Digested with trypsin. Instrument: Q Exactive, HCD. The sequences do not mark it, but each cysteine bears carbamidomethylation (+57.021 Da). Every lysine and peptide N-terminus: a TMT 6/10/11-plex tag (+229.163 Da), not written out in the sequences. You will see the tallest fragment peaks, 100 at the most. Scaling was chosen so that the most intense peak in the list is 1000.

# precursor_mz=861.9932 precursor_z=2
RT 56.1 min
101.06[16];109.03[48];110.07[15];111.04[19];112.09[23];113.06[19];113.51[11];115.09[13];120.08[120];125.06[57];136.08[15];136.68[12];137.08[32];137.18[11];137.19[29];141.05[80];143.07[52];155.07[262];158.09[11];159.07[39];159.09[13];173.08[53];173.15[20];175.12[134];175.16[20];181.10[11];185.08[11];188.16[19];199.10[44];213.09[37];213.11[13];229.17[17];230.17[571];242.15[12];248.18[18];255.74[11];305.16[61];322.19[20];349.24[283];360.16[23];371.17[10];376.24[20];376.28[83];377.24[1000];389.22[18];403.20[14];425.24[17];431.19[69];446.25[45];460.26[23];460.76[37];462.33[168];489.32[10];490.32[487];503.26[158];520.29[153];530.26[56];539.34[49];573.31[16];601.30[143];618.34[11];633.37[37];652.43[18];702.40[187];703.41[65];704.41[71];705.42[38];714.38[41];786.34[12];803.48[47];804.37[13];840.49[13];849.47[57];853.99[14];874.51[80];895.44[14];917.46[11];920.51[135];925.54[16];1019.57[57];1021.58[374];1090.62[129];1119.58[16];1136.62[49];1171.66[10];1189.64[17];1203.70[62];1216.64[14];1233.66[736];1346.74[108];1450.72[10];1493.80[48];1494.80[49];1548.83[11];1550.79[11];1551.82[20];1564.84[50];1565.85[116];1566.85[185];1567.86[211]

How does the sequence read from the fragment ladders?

The 2+ precursor at m/z 861.9932 corresponds to a neutral mass of 1721.972 Da.

Stepping through the y ions from the C-terminus, beginning from water plus a proton (19.018):
y1 175.12: +156.10 = R
y2 322.19: +147.07 = F
y4 520.29: +198.10 = possibly P + T
y5 633.37: +113.08 = L/I
y6 704.41: +71.04 = A
y7 803.48: +99.07 = V
y8 874.51: +71.03 = A
y9 1021.58: +147.07 = F
y10 1136.62: +115.04 = D
y11 1233.66: +97.04 = P
y12 1346.74: +113.08 = L/I
Delta mass, final y ion to intact peptide (MH+): 376.24 = F with the terminal +229.16

b series (read from the N-terminus; start 1.007, a proton):
b1 377.24: +376.23 = F with the terminal +229.16
b2 490.32: +113.08 = L/I
b4 702.40: +212.08 = possibly D + P
b5 849.47: +147.07 = F
b6 920.51: +71.04 = A
b7 1019.57: +99.06 = V
b8 1090.62: +71.05 = A
b9 1203.70: +113.08 = L/I

Sequence with mass gaps: FLPDFAVAL(198.10 Da)FR. I and L are not distinguished.

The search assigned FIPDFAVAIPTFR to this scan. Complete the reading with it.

The gap of 198.10 is PT, calculated 198.100.
Its calculated mass is 1721.971 Da, and the precursor gives 1721.972.

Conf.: firm
Fragment annotation:
175.12 → y1 +R
322.19 → y2 +F
520.29 → y4 +PT
633.37 → y5 +I
704.41 → y6 +A
803.48 → y7 +V
874.51 → y8 +A
1021.58 → y9 +F
1136.62 → y10 +D
1233.66 → y11 +P
1346.74 → y12 +I
377.24 → b1 +F
490.32 → b2 +I
702.40 → b4 +PD
849.47 → b5 +F
920.51 → b6 +A
1019.57 → b7 +V
1090.62 → b8 +A
1203.70 → b9 +I
158.09 → y1-NH3
305.16 → y2-NH3
503.26 → y4-NH3
1119.58 → y10-NH3
1216.64 → y11-NH3
349.24 → a1
462.33 → a2
213.09 → internal PD
242.15 → internal AVA
360.16 → internal PDF
389.22 → internal FAVA
431.19 → internal PDFA
530.26 → internal PDFAV
601.30 → internal PDFAVA
112.09 → imm R-NH3
120.08 → imm F
230.17 → intact tag